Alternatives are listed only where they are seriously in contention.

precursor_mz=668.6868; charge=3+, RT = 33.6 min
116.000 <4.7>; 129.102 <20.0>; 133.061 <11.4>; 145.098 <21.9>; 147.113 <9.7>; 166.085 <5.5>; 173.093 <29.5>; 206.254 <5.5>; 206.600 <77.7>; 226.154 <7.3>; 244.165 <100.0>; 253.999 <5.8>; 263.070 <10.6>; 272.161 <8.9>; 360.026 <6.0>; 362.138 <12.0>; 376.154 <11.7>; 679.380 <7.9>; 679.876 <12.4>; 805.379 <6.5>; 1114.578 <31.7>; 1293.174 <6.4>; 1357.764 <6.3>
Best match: TAVM(ox)DLPYGGGKGGIIVDPK, probability 90%
Modified residues: oxidation on M4; Chemical formula: C89H146N22O28S; Precursor mass error: -0.6 ppm; Share of listed intensity explained: 62%; Backbone bonds with an ion: 5 of 19; From protein: Glutamate dehydrogenase (gdhA, P80319); Position in protein: 94-113; Taxon: Pyrococcus furiosus; Neutral mass: 2003.039 Da; Stretches of unproven order: T1-A2, M4-L6, P7-D18
Annotation: y1-H2O at 129.102, a2 at 145.098, y1 at 147.113, b2 at 173.093, y2-H2O at 226.154, y2 at 244.165, internal-M(ox)D at 263.070, b3 at 272.161, internal-VM(ox)D at 362.138, internal-M(ox)DL at 376.154, y14²⁺ at 679.380, y14²⁺+i at 679.876, y14 at 1357.764

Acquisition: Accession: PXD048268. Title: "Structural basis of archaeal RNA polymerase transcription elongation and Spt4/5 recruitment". The sample comes from Pyrococcus furiosus. Conditions of this sample: strain: HisOnly; material: His-tag affinity eluate from cell lysate; genotype: plasmid expressing 6xHis-tag only; treatment: pulldown bait: His-tag only (control); time: 12 hours growth; medium: half-strength SME with yeast extract, peptone, pyruvate; setting: 95 °C, anaerobic. Digestion of the proteins employed trypsin. Mass spectrometer used: Q Exactive HF.